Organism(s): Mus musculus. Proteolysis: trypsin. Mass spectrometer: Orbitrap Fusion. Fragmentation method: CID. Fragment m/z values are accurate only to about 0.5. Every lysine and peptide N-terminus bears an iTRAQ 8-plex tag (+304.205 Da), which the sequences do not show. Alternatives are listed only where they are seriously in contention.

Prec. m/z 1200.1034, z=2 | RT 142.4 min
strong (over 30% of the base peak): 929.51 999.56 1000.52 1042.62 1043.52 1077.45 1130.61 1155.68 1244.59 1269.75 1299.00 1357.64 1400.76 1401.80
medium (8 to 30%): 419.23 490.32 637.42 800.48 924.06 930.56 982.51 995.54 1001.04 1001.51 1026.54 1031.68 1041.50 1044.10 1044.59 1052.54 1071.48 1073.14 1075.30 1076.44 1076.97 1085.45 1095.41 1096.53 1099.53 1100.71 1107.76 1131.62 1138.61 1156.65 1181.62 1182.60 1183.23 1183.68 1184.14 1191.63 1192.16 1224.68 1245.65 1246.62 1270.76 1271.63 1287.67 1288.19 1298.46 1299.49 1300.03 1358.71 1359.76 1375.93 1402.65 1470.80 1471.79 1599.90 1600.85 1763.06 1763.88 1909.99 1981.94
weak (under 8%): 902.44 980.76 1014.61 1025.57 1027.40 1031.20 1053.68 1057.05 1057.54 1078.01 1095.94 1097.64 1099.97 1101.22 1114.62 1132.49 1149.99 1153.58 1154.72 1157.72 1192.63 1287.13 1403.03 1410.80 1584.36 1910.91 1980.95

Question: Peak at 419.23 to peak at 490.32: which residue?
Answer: The gap comes to 71.09. The residue that fits is alanine (A), residue mass 71.04.

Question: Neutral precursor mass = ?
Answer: Using (m/z − 1.00728) × 2, the mass is 2398.192 Da.

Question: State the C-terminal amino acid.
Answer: Arginine, i.e. R.

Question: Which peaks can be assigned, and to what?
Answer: y7 at 902.44, y8 at 999.56, y9 at 1130.61, y10 at 1244.59, y11 at 1357.64, y12 at 1470.80, y13 at 1599.90, y15 at 1909.99, y16 at 1980.95, b1 at 419.23, b2 at 490.32, b3 at 637.42, b4 at 800.48, b5 at 929.51, b6 at 1042.62, b7 at 1155.68, b8 at 1269.75, b9 at 1400.76, b6-NH3 at 1025.57, b7-NH3 at 1138.61, a6 at 1014.61, b5 iso1 at 930.56, y8 iso1 at 1000.52, y9 iso1 at 1131.62, b7 iso1 at 1156.65, y10 iso1 at 1245.65, b8 iso1 at 1270.76, y11 iso1 at 1358.71, b9 iso1 at 1401.80, y12 iso1 at 1471.79, y13 iso1 at 1600.85, y15 iso1 at 1910.91, y16 iso1 at 1981.94

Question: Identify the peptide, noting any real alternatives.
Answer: NAFYEILNMPNLNEEQR (confidence 0.99)

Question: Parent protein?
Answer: Immunoglobulin G-binding protein A (spa, P38507, Staphylococcus aureus), residues 164 to 180.